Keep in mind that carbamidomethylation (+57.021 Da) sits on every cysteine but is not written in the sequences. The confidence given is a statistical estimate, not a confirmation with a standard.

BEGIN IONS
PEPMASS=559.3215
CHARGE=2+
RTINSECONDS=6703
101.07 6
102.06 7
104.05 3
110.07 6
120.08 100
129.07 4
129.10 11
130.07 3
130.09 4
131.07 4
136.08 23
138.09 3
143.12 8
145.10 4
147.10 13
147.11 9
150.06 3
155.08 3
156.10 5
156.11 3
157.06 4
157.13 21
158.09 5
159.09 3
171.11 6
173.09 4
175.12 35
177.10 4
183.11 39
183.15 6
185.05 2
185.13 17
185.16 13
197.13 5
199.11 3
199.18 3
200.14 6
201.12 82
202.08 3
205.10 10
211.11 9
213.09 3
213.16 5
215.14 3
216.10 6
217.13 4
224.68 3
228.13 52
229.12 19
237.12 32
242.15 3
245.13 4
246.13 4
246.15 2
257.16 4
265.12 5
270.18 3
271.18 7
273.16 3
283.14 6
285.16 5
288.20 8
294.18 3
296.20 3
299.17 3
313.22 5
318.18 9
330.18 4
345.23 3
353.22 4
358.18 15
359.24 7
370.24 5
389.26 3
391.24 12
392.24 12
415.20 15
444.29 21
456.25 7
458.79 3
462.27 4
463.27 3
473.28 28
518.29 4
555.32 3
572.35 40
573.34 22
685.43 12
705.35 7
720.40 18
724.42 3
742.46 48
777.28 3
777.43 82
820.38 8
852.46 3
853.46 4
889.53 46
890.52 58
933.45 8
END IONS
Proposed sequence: AGVLGFEGVLR (prob. 0.99)
Modifications: none
Molecular formula: C51H84N14O14
Precursor mass error: -0.6 ppm
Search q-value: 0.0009
Species: Chlamydomonas reinhardtii
Measured neutral mass: 1116.628 Da
Residues the ladder does not order: A1-G2, G8-V9
Peak assignments:
ion	m/z
y1	175.12
y2	288.20
y4	444.29
y5	573.34
y6	720.40
y7	777.43
y8	890.52
b2	129.07
b3	228.13
y1-NH3	158.09
y2-NH3	271.18
y3-NH3	370.24
y5-H2O	555.32
a2	101.07
a3	200.14
int GVL	270.18
int LGF	318.18
imm E	102.06
imm F	120.08
Further peaks fit a co-eluting peptide: EVFGLVNALR, 2+, precursor 559.32. Ions: b2 229.12, y3 359.24, y4 473.28, y5 572.35, y6 685.43, y7 742.46, y8 889.53

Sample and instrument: Sample species: Chlamydomonas reinhardtii. Experimental condition: strain: 21gr (CC-1690, mt+); genotype: wild type; material: cilia. Digest: trypsin. Note that the data were acquired on Q Exactive HF with HCD fragmentation.